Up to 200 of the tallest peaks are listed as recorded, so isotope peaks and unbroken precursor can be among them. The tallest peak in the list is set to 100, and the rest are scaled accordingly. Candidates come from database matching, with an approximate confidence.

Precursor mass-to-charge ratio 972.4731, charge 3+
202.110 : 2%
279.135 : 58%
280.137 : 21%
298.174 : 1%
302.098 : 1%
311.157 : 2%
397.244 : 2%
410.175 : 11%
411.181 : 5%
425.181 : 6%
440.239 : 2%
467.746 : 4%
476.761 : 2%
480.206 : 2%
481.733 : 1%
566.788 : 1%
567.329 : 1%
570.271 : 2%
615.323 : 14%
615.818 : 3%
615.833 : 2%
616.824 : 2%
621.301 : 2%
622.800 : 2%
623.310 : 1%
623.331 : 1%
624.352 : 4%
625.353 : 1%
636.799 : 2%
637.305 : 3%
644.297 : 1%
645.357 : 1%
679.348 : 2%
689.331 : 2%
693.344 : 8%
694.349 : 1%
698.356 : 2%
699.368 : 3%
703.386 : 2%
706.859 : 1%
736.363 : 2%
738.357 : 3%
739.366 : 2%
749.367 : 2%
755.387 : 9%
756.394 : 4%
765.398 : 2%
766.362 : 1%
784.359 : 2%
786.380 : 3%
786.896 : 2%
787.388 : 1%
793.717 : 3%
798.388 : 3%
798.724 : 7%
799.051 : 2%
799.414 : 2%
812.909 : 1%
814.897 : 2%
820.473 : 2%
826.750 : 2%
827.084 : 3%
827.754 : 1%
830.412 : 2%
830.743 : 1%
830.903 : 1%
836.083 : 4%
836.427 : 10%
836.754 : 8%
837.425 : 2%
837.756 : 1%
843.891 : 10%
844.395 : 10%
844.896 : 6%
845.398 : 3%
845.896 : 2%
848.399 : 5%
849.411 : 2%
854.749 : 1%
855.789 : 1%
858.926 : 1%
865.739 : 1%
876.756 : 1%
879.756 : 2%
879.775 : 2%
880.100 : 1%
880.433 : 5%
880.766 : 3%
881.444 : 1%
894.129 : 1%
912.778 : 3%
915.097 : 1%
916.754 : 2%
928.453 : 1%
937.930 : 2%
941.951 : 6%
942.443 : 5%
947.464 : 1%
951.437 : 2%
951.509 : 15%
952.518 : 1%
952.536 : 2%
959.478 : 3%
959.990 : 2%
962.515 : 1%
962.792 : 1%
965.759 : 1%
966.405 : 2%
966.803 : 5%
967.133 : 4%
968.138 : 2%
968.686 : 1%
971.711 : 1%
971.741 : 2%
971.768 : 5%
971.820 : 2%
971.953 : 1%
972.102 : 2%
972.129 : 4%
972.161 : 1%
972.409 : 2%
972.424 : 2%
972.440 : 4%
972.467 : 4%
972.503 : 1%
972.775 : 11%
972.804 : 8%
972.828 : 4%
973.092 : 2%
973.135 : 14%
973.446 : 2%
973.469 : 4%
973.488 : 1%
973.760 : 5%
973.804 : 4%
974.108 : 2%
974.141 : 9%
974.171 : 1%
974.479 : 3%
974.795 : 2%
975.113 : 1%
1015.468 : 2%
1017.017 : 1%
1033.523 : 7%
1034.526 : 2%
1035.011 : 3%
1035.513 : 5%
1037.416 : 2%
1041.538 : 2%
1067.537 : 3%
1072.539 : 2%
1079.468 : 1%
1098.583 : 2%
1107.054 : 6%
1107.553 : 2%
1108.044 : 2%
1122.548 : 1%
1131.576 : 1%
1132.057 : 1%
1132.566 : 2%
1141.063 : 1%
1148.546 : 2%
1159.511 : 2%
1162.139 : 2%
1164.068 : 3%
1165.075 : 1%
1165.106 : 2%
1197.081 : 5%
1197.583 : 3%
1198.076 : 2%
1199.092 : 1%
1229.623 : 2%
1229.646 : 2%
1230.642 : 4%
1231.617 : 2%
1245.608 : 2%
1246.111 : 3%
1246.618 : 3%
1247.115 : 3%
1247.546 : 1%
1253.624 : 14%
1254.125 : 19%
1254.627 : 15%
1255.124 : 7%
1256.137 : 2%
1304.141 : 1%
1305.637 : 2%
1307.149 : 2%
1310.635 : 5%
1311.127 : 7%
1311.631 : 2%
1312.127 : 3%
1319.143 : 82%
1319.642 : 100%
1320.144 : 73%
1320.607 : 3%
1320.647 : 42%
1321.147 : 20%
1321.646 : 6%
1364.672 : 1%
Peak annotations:
279.135	y2 +PY
410.175	y3 +M
637.305	y5 +NL
848.399	y7 +PN
1033.523	y9 +GK
566.788	y10++ +V
1229.623	y11 +P
615.323	y11++
425.181	b3 +YFN
621.301	b5 +PV
749.367	b7 +GA
1015.468	b9 +HE
1159.511	b11 +SG
636.799	b12++ +L
693.344	b13++ +I
786.380	b15++ +GE
843.891	b16++ +D
941.951	b18++ +PV
1197.081	b23++
1253.624	b24++ +L
1319.143	b25++ +M
959.478	y8-NH3
1310.635	b25-NH3++
966.803	p-NH3+++
972.467	p+++
302.098	int GED
570.271	int PNNLM
280.137	y2 isotope
411.181	y3 isotope
615.818	y11++ isotope
844.395	b16++ isotope
844.896	b16++ 2nd isotope
845.398	b16++ 3rd isotope
967.133	p-NH3+++ isotope
972.804	p+++ isotope
973.135	p+++ 2nd isotope
973.469	p+++ 3rd isotope
1034.526	y9 isotope
1197.583	b23++ isotope
1198.076	b23++ 2nd isotope
1254.125	b24++ isotope
1254.627	b24++ 2nd isotope
1255.124	b24++ 3rd isotope
1311.127	b25-NH3++ isotope
1311.631	b25-NH3++ 2nd isotope
1312.127	b25-NH3++ 3rd isotope
1319.642	b25++ isotope
1320.144	b25++ 2nd isotope
1320.647	b25++ 3rd isotope
Rank 1: YFNPVGAHESGLIGEDPVGKPNNLMPY (confidence 99%)
Molecular formula: C132H195N33O40S
Precursor mass error: +0.5 ppm
Residues whose order the peaks leave open: Y1-N3, P4-V5, G6-A7, H8-E9, S10-G11, G14-E15, G19-K20, P21-N22, P26-Y27

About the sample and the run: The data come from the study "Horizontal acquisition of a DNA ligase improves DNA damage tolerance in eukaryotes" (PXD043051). Sample origin: Adineta vaga. Experimental condition: material: whole animal soluble protein extract. The proteins had been digested by trypsin. These spectra were measured on timsTOF Pro.